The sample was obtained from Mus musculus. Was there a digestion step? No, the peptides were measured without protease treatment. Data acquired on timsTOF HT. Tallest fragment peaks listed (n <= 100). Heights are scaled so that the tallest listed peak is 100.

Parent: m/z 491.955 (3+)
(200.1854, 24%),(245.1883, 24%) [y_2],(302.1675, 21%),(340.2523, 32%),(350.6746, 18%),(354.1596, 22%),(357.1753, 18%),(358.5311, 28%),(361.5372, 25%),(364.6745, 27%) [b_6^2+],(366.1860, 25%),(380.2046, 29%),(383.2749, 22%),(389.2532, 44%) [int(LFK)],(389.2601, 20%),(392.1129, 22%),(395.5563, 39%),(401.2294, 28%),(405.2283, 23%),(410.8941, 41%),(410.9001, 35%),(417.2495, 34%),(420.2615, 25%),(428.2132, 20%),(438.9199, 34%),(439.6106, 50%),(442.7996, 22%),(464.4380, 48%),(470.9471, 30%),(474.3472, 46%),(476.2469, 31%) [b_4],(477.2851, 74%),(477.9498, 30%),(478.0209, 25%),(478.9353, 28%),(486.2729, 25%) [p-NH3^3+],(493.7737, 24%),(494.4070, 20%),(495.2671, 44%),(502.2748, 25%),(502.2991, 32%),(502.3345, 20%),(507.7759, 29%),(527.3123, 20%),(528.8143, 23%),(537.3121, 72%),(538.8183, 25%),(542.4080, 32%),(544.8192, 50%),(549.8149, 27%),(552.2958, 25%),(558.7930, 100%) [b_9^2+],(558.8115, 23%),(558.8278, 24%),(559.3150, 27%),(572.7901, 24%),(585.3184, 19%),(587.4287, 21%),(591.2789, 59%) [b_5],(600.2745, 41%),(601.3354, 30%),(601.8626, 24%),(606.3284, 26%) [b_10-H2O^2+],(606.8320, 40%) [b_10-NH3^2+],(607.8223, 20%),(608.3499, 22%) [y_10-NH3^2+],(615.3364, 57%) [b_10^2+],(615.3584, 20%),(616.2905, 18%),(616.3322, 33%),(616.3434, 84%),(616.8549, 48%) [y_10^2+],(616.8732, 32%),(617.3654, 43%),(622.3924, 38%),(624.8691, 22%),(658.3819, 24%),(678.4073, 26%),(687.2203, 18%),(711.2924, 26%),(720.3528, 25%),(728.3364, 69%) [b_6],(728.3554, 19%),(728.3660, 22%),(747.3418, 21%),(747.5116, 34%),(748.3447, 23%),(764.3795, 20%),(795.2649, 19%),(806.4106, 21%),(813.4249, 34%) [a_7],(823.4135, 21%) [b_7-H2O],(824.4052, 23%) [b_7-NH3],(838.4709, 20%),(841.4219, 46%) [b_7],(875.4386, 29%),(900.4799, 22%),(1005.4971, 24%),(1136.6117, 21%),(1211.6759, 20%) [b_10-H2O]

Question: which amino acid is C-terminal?
Leucine or isoleucine, written L/I.

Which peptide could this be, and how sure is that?
[Acetyl]-AKAYDHLFKLLL, probability 0.99

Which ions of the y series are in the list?
y2 and y10.

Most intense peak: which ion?
m/z 558.7930 corresponds to b_9^2+, i.e. the first 9 residues (AKAYDHLFK), charge 2+.

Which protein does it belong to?
Ras-related protein Rab-13 (Rab13, Q9DD03), residues 2 to 13.

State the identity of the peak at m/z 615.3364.
m/z 615.3364 is due to b_10^2+, that is, the first 10 residues (AKAYDHLFKL), charge 2+.